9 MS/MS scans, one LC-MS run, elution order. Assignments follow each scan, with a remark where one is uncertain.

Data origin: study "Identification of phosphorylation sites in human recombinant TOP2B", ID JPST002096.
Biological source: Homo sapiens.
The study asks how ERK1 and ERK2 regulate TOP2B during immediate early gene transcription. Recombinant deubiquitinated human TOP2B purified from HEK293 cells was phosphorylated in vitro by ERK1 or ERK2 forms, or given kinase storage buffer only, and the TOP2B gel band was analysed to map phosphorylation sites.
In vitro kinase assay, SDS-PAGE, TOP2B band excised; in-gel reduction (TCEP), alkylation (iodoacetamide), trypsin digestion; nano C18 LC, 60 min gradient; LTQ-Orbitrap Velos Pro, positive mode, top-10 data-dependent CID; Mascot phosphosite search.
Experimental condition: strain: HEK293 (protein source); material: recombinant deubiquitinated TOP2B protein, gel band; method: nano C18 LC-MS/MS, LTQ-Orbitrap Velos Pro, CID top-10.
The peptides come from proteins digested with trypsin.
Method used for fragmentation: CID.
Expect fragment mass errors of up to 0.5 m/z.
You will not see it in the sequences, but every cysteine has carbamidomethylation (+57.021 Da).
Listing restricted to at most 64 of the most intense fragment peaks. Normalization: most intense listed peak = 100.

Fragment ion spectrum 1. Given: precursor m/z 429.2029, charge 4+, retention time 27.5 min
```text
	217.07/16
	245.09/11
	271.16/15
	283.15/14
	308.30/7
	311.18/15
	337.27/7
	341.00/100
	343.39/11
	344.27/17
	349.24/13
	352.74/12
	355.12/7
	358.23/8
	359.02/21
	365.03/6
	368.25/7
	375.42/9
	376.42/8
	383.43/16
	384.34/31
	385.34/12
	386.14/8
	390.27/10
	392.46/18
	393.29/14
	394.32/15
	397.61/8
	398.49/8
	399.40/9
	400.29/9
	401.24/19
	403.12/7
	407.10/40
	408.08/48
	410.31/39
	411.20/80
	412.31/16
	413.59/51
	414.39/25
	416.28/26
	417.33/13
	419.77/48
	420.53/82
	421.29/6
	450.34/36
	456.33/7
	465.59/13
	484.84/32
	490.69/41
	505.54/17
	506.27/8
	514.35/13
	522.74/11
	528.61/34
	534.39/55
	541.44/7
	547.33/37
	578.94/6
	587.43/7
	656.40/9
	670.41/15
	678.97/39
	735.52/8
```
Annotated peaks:
217.07	a2
245.09	b2
271.16	y5++
358.23	b3
399.40	b7-H2O++
408.08	b7++
450.34	y8++
490.69	y13+++
514.35	y9++
534.39	y14+++
541.44	y5
587.43	b10++
656.40	y6
678.97	y12++
735.52	y13++
Peptide call: IMIMT[Dehydrated]DQDQDGSHIK 45%; or IMIMTD[Dehydrated]QDQDGSHIK 40%

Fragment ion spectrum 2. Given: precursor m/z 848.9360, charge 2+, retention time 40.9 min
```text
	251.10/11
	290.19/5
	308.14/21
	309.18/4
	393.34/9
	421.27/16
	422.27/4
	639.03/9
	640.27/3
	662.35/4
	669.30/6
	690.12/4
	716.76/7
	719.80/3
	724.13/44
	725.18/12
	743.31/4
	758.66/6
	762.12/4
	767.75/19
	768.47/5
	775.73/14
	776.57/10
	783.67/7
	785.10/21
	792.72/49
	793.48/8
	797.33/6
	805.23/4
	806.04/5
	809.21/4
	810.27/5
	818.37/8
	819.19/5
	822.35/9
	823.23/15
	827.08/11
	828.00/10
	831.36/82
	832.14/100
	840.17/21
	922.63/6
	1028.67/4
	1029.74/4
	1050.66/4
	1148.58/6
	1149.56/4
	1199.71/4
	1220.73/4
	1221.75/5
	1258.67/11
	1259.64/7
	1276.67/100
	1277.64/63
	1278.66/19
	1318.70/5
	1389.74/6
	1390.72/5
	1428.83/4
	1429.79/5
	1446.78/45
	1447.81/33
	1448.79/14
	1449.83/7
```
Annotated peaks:
251.10	b2
290.19	b3-H2O
308.14	b3
393.34	a4
421.27	b4
422.27	b4 13C
639.03	y11++
669.30	b6
724.13	y13++
792.72	y14++
797.33	b7
840.17	precursor-H2O++
1028.67	y9
1220.73	b10
1258.67	y11-H2O
1276.67	y11
1389.74	y12
1390.72	y12 13C
1428.83	y13-H2O
1429.79	y13-NH3
1446.78	y13
1447.81	y13 13C
Peptide call: LHGLPEQFLYGTATK with a sodium ion in place of a proton (+21.982 Da) (unlocalised) 90%

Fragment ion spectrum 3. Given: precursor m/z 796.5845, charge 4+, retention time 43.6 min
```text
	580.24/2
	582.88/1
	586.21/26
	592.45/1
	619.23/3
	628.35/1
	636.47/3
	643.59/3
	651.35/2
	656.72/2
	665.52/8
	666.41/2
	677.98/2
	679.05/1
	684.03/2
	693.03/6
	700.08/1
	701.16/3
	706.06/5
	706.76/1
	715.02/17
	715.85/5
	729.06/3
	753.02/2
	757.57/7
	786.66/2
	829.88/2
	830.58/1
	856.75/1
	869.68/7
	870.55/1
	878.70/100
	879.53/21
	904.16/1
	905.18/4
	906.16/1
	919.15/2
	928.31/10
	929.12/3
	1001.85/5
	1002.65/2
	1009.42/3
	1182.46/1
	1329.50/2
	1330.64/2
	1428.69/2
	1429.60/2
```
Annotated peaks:
586.21	y16+++ or y10++
636.47	y6
715.02	b13++
729.06	y13++
869.68	y16-H2O++
878.70	y16++
928.31	y17++ or y8
1001.85	y18++
1009.42	y27+++
1329.50	b12
1330.64	b12 13C
1428.69	b13
1429.60	b13 13C
Peptide call: ASPITNDGEDEFVPSDGLDKDEYTFSPGK + an iron(III) ion in place of three protons (+52.911 Da) (site open) 40%

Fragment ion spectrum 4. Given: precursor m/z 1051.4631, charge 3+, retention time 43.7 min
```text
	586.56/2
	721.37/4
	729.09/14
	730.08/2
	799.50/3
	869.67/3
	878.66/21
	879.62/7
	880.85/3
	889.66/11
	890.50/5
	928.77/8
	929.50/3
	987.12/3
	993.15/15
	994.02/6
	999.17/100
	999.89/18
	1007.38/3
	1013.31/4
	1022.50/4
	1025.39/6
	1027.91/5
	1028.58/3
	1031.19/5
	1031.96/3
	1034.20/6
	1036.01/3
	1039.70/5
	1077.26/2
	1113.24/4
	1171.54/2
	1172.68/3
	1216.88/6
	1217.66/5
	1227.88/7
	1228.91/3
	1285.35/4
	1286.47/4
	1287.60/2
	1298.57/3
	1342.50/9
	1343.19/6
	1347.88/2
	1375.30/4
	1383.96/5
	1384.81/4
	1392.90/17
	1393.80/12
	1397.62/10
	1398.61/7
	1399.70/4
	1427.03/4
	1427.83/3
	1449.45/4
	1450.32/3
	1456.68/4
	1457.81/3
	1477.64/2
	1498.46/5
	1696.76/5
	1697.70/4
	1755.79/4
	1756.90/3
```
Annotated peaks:
729.09	y13++
799.50	y7
878.66	y16++
999.17	y27+++
1022.50	b10
1113.24	b21++
1171.54	y10
1227.88	y22++
1285.35	y23++
1298.57	b12
1342.50	y24++
1392.90	y25++
1397.62	b13
1398.61	b13 13C
1449.45	y26++
1456.68	y13
1457.81	y13 13C
1696.76	b16
1697.70	b16 13C
1755.79	y16
1756.90	y16 13C
Peptide call: ASPITNDGEDEFVPSDGLDKDEYTFSPGK and a sodium ion in place of a proton (+21.982 Da), position not fixed by the fragments 90%

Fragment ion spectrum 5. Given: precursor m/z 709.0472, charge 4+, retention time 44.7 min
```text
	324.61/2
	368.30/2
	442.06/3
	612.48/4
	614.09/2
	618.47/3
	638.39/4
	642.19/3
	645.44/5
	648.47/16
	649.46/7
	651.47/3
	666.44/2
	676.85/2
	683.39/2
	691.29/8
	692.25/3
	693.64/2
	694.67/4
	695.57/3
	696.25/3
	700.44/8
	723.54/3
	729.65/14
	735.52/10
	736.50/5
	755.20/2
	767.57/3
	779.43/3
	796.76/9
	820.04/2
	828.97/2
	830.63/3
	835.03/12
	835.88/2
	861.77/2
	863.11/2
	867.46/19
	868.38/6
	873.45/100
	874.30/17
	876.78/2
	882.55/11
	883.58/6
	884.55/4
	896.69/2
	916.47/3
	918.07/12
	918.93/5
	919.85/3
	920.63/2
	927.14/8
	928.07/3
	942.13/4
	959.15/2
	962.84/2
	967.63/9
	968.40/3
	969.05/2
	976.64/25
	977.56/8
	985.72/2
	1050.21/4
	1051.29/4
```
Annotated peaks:
648.47	y6
649.46	y6 13C
735.52	y7
736.50	y7 13C
796.76	y22+++
835.03	y23+++
873.45	y24+++
882.55	y8
918.07	b17-H2O++
927.14	b17++
967.63	b18-H2O++
976.64	b18++
1050.21	b19++
1051.29	y19++
Peptide call: SEDDSAKFDSNEEDSASVFSPSFGLK with a calcium ion in place of two protons (+37.947 Da); the site is not settled 90%

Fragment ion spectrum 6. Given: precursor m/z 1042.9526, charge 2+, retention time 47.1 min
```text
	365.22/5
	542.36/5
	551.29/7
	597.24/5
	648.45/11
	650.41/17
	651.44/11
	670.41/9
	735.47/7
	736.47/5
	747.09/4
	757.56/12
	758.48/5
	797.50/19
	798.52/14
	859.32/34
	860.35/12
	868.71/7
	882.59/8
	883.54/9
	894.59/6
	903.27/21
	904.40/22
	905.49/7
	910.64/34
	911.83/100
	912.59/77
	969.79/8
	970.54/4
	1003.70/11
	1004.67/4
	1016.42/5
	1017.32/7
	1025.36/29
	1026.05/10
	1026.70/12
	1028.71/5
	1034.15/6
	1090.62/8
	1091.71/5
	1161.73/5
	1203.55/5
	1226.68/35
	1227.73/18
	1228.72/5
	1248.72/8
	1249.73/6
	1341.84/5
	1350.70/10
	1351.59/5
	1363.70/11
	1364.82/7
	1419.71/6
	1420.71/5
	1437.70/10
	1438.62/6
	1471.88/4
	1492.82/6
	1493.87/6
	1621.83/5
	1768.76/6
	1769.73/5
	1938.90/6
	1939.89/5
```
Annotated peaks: none
Peptide call: no reliable match

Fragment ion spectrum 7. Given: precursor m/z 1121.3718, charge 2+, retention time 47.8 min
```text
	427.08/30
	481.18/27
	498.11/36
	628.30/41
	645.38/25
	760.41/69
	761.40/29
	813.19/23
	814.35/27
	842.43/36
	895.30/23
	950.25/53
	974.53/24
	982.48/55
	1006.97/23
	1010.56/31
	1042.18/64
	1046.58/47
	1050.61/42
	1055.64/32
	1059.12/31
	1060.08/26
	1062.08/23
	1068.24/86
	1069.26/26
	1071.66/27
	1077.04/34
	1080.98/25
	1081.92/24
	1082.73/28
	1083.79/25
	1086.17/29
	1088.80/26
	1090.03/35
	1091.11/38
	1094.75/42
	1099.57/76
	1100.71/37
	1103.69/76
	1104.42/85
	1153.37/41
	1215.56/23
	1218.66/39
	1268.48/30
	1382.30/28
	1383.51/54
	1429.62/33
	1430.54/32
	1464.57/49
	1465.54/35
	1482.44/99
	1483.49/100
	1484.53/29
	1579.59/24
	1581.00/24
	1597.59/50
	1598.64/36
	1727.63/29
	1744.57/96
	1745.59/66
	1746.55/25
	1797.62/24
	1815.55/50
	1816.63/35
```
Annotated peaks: none
Peptide call: unknown

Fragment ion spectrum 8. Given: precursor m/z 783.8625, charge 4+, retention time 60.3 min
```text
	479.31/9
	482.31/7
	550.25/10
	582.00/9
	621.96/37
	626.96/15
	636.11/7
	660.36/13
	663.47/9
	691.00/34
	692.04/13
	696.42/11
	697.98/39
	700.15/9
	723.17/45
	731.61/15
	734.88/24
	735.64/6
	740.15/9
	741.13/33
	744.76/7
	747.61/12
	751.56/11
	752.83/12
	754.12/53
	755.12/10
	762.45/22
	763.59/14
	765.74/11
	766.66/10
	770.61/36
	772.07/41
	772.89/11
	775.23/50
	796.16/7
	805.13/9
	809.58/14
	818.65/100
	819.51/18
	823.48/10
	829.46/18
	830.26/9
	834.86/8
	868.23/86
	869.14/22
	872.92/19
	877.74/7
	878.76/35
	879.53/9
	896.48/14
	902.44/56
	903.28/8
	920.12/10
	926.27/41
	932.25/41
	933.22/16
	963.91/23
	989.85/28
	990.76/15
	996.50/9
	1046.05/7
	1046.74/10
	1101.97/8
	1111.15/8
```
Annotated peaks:
479.31	y5
482.31	b5-H2O
550.25	y6
582.00	y11++
621.96	y17+++
663.47	y7
697.98	y19+++
744.76	y14-H2O++
754.12	y14++
762.45	y8
763.59	y8 13C
818.65	y15++
868.23	y16++
878.76	y23+++
902.44	y24+++
932.25	y17++
989.85	y18++
1046.05	y19++
Peptide call: EDLAAFVEELDKVESQEREDVLAGMSGK with a calcium ion in place of two protons (+37.947 Da) (unlocalised) 90%

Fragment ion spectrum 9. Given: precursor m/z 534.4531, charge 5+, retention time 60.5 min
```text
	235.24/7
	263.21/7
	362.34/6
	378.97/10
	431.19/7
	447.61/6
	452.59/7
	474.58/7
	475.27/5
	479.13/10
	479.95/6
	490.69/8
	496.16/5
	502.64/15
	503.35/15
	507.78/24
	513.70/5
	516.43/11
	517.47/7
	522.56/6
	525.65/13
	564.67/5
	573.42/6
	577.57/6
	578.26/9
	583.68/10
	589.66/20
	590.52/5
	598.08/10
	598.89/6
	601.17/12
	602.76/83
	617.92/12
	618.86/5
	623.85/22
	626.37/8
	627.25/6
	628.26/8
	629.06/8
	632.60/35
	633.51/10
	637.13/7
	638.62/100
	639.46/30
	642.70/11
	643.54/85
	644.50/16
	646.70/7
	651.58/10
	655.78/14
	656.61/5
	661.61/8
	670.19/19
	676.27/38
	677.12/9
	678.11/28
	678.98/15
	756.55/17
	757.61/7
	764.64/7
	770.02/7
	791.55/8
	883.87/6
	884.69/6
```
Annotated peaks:
235.24	a2
263.21	b2
362.34	b3
638.62	y16+++
643.54	b6
644.50	b6 13C
676.27	y17+++
678.11	y11++
756.55	b7
757.61	b7 13C
Peptide call: VYVPALIFGQLLTSSNYDDDEKK, carrying an iron(III) ion in place of three protons (+52.911 Da) at an undetermined site 40%